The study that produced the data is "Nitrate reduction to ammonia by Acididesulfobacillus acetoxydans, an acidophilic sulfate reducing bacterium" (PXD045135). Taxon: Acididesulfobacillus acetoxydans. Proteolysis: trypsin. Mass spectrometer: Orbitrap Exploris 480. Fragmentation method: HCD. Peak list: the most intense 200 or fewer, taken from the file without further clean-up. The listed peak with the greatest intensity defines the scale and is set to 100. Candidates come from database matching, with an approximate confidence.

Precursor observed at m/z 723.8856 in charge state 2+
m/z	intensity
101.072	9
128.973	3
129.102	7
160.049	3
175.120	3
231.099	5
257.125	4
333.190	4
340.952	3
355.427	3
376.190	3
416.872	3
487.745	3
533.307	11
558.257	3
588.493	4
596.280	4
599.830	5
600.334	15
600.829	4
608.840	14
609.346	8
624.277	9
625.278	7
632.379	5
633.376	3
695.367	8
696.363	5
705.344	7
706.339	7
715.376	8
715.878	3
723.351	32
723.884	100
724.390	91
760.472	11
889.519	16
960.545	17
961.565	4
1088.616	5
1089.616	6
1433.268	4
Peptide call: TEQQAEKVSLASR
Est. probability: 99%
Alternatives: none close
Modified residues: none
Mass error: +6.4 ppm
Bonds covered: 9 of 12
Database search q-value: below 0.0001
From protein: Methyl-accepting chemotaxis (MCP) signaling domain protein (DEACI_0269, A0A8S0VVJ5)
Residues: 336-348
Organism: Acididesulfobacillus acetoxydans
Precursor neutral mass: 1445.757 Da
Assignments:
y1 175.120
y3 333.190
y5 533.307
y6 632.379
y7 760.472
y8 889.519
y9 960.545
y10 1088.616
y11²⁺ 608.840
b2 231.099
b5 558.257
y11-H2O²⁺ 599.830
y11-NH3²⁺ 600.334
precursor-NH3²⁺ 715.376
precursor²⁺ 723.884
internal QQ 257.125
immonium Q 101.072
y11²⁺ iso1 609.346
precursor-NH3²⁺ iso1 715.878
precursor²⁺ iso1 724.390
y10 iso1 1089.616